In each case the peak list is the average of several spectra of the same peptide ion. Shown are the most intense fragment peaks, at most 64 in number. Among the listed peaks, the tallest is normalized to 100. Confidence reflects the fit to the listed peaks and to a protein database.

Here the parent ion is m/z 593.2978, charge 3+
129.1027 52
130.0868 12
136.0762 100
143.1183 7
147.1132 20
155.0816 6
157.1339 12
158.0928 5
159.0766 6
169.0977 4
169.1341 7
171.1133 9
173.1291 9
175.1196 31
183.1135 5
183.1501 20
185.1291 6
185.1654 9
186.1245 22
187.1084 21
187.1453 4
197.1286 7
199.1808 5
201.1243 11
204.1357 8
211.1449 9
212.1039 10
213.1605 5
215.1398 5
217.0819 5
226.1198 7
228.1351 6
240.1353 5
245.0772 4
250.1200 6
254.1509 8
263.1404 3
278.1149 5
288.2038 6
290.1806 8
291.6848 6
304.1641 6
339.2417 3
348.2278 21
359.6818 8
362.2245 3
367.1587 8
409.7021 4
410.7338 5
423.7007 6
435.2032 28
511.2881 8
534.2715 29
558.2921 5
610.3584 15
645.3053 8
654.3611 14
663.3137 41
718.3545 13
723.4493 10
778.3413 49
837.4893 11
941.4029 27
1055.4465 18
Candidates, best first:
#1 PIKGDVLNYDEVMER	very high
Modified residues: none
Formula: C77H124N20O26S
Calculated monoisotopic mass: 1776.8716 Da
Explained intensity: 59%
Bonds covered: 12 of 14
From protein: Formate acetyltransferase 1 (pflB, P09373)
Order not shown by the fragments: P1-I2, G4-D5
Ions assigned: y1 175.1196; y2 304.1641; y3 435.2032; y4 534.2715; y5 663.3137; y6 778.3413; y7 941.4029; y8 1055.4465; b2 211.1449; b3 339.2417; b5 511.2881; b6 610.3584; b7 723.4493; b7^2 362.2245; b8 837.4893; b10^2 558.2921; y1-NH3 158.0928; y5-H2O 645.3053; b8-NH3^2 410.7338; a2 183.1501; int(VL-CO) 185.1654; int(KG) 186.1245; int(VL) 213.1605; int(DE-CO) 217.0819; int(LN) 228.1351; int(DE) 245.0772; int(NY-CO) 250.1200; int(NY) 278.1149; immonium Y 136.0762

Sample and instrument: Sample source (organism): Escherichia coli. MS/MS fragmentation: HCD.